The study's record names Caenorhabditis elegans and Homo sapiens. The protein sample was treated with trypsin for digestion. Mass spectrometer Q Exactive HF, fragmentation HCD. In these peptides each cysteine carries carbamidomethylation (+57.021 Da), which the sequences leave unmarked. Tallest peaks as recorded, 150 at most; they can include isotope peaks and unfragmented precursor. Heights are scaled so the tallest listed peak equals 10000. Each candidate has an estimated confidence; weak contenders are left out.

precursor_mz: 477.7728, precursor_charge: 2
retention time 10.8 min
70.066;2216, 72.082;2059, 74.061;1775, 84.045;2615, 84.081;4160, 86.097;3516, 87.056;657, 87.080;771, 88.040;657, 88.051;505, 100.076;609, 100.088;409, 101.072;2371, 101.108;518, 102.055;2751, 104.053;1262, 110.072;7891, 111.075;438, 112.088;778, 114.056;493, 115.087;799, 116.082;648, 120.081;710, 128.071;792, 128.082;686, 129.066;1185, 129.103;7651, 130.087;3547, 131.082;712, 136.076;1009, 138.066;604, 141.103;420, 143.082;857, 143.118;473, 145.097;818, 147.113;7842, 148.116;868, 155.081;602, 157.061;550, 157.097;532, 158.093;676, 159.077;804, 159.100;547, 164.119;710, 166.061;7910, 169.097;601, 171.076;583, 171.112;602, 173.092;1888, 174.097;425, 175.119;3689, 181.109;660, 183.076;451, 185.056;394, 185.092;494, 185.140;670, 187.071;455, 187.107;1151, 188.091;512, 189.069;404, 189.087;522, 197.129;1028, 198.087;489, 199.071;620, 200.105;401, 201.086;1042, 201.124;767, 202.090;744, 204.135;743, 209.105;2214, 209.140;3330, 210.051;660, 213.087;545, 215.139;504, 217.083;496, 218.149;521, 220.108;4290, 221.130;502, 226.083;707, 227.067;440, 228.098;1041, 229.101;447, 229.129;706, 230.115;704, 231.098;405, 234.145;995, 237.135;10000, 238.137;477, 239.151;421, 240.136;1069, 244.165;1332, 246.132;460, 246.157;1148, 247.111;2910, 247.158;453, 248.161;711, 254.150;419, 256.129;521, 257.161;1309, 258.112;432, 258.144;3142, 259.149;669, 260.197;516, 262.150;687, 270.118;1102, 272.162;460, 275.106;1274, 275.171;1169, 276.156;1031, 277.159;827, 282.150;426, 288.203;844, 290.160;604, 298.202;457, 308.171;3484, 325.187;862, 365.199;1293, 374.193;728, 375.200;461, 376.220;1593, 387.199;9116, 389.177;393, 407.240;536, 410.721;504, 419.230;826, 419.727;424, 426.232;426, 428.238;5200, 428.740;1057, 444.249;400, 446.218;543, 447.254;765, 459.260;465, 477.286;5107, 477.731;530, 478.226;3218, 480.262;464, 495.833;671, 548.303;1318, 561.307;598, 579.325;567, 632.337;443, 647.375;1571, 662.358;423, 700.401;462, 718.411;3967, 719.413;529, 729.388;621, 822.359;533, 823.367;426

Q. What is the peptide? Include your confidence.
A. VHAVTATQK - firm

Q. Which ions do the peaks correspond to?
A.
237.14  b2
110.07  immonium H
147.11  y1
129.10  y1-H2O
428.24  y8 2+
84.08  immonium K-NH3
718.41  y7
130.09  y1-NH3
308.17  b3
209.14  a2
258.14  y2-NH3
84.05  immonium Q-NH3
101.07  immonium Q
72.08  immonium V
74.06  immonium T
376.22  y3
647.38  y6
548.30  y5
257.16  y2-H2O
275.17  y2
428.74  y8 2+ M+1
148.12  y1 M+1
419.23  y8-H2O 2+
447.25  y4
259.15  y2-NH3 M+1
290.16  b3-H2O
561.31  b6-H2O
579.33  b6
407.24  b4
719.41  y7 M+1
101.11  immonium K
238.14  b2 M+1
700.40  y7-H2O
272.16  internal AVT
111.08  immonium H M+1
419.73  y8-H2O 2+ M+1
662.36  b7-H2O
254.15  internal AVT-H2O

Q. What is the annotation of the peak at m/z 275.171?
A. m/z 275.171 is due to y2, that is, the last 2 residues (QK), charge 1+.

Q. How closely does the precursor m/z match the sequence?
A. Calculated m/z: 477.7720; error: +1.7 ppm.